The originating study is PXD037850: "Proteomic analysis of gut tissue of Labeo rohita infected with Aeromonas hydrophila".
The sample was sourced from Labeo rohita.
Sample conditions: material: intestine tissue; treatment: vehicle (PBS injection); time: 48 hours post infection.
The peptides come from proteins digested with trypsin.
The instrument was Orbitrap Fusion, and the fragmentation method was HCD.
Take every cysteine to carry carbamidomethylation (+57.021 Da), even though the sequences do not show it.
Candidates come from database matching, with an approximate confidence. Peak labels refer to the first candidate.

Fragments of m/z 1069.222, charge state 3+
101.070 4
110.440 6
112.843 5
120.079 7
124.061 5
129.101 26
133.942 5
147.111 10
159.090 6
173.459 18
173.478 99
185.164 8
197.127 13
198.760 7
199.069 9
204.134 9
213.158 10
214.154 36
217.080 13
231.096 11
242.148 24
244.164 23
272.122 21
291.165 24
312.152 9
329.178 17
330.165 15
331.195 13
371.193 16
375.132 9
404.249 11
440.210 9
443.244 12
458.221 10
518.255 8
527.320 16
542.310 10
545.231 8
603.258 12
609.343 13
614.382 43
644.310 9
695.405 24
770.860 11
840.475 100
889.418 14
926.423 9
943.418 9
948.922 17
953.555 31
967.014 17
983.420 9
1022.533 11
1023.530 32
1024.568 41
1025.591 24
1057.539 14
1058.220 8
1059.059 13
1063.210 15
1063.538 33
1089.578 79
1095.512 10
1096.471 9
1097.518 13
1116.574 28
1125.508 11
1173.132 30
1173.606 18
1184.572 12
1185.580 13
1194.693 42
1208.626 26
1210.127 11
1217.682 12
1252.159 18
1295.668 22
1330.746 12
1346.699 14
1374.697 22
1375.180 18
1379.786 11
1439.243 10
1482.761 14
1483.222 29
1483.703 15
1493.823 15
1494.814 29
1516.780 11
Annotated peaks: 147.111 = y1+, 244.164 = y2+, 331.195 = y3+, 527.320 = y5+, 695.405 = y7+, 1089.578 = y11+, 1217.682 = y12+, 609.343 = y12++, 1330.746 = y13+, 967.014 = y19++, 1059.059 = y21++, 1116.574 = y22++, 1173.132 = y23++, 1208.626 = y24++, 1252.159 = y25++, 1295.668 = y26++, 1374.697 = y28++, 1439.243 = y29++, 1482.761 = y30++, 242.148 = b2+, 329.178 = b3+, 458.221 = b4+, 129.101 = y1-H2O+, 291.165 = y6-NH3++, 312.152 = b3-NH3+, 440.210 = b4-H2O+, 101.070 = a1+, 214.154 = a2+, 1063.210 = precursor-H2O+++, 1063.538 = precursor-NH3+++, 330.165 = LSE internal
Top hit: QLSEGTSSALDALSDTLADIKPAPEPAPVSPK (very strong)
Monoisotopic mass: 3204.6402 Da
Intensity explained: 38%
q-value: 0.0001
Neutral mass: 3204.644 Da
Residues the ladder does not order: Q1-L2, G5-T6, A12-L13, S14-D19, P22-E25, P26-A27, P28-V29